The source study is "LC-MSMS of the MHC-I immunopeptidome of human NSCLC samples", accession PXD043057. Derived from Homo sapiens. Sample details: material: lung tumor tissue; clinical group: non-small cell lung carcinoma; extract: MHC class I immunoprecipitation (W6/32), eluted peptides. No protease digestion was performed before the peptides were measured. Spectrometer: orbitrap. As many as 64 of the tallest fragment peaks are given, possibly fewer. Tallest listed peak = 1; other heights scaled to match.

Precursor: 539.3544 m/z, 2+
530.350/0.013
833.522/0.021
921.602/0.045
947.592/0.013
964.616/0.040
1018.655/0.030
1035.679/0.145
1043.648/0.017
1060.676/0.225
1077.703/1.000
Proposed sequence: RPRAPVRLL
Conf.: probable
Next best: none in contention
Elemental formula: C48H88N18O10 | Calculated monoisotopic mass: 1076.6931 Da | Precursor error: +1.1 ppm | Cleavages seen: 2 of 8 | Taxon: Homo sapiens | Precursor neutral mass: 1076.694 Da | Residues the ladder does not order: P2-R7
What each peak is:
ion	m/z
y8	921.602
b7	833.522
parent-H2O²⁺	530.350
parent	1077.703